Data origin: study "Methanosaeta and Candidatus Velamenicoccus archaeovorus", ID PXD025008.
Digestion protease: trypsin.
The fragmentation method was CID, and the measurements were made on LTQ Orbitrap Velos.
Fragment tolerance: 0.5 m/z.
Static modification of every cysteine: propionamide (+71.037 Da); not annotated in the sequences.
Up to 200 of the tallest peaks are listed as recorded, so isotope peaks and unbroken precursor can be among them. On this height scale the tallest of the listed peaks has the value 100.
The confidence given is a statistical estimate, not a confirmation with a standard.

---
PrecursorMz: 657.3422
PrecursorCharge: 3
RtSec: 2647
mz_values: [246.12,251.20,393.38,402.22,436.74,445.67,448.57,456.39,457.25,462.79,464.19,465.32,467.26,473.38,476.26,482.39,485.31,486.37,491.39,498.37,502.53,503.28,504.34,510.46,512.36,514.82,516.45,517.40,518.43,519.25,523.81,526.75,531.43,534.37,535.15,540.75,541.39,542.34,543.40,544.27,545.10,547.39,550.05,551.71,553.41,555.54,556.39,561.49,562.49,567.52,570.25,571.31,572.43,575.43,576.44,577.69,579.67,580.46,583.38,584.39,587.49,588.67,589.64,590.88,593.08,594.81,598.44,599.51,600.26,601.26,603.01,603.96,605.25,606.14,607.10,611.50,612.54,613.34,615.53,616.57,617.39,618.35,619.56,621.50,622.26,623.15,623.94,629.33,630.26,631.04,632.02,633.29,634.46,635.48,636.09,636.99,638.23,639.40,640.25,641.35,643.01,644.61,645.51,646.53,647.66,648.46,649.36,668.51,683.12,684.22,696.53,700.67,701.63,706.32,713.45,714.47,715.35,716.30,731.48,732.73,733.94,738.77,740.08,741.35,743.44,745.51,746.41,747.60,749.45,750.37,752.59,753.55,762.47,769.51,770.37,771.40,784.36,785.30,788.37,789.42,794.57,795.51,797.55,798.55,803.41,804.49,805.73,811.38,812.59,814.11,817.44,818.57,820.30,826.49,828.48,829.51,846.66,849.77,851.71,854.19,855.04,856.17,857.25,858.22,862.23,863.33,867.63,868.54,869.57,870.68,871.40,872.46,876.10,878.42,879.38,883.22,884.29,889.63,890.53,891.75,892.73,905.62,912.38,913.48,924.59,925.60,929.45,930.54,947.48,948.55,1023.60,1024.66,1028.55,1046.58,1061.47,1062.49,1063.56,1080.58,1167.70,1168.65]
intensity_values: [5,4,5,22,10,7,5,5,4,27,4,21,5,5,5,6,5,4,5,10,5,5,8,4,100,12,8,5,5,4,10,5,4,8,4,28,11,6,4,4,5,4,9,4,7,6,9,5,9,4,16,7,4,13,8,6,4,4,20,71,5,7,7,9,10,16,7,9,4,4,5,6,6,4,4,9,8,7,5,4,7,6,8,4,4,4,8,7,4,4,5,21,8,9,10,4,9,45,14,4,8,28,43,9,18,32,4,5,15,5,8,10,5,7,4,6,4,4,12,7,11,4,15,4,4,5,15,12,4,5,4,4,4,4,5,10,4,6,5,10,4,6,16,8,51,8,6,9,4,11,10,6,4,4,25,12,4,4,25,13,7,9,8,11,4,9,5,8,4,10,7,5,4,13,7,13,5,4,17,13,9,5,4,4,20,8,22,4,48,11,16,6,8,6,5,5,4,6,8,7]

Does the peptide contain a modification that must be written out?
Modifications to report: none.

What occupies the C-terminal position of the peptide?
Arginine [R].

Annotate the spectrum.
462.79,b(7)++
476.26,y(4)
512.36,b(8)++
523.81,y(10)++
540.75,b(9)++
584.39,b(10)++
706.32,y(6)
803.41,y(7)
804.49,y(7) iso1
811.38,b(6)
890.53,y(8)
924.59,b(7)
925.60,b(7) iso1
929.45,y(16)++ or y(9)-H2O
947.48,y(9)
948.55,y(9) iso1
1023.60,b(8)
1024.66,b(8) iso1
1046.58,y(10)
1167.70,b(10)
1168.65,b(10) iso1

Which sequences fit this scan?
LHHIYFLVGSPTETEAR
Conf.: confident

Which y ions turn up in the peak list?
y4, y6, y7, y8, y9 and y10.

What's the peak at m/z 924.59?
The peak at m/z 924.59 is b(7): the first 7 residues (LHHIYFL), charge 1+.